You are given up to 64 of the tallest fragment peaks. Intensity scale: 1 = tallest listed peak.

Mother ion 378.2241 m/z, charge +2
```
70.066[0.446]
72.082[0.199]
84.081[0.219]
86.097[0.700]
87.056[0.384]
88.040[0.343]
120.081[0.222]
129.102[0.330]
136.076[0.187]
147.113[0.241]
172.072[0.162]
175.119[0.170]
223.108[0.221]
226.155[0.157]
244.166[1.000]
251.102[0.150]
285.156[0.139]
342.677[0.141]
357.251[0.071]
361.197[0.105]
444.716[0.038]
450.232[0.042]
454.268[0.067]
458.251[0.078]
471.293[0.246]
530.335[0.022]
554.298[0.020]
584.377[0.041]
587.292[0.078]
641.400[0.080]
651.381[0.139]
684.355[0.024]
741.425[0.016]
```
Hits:
#1 NGLNIPK: 99%
Modified residues: none; Formula: C33H58N10O10; Theoretical neutral mass: 754.4337 Da; Precursor mass error: -0.1 ppm; Intensity explained: 66%; Bond coverage: 6 of 6; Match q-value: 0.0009; Source protein: Lysine-specific demethylase 4C (Kdm4c, Q8VCD7); Protein positions: 551-557; Measured neutral mass: 754.434 Da; Order not fixed by the main ion series: none
Interpreted peaks: 147.113 is y1 +K | 244.166 is y2 +P | 357.251 is y3 +I | 471.293 is y4 +N | 584.377 is y5 +L | 641.400 is y6 +G | 172.072 is b2 +NG | 285.156 is b3 +L | 129.102 is y1-H2O | 226.155 is y2-H2O | 454.268 is y4-NH3 | 87.056 is a1 | 70.066 is immonium P | 84.081 is immonium K-NH3 | 86.097 is immonium L/I

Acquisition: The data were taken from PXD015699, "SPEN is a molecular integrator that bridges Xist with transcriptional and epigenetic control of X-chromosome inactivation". Material from Mus musculus was analysed. Sample conditions: material: nuclear extract; extract: GFP-trap immunoprecipitate. Digestion protease: trypsin. Acquisition details: instrument Q Exactive HF-X, fragmentation HCD.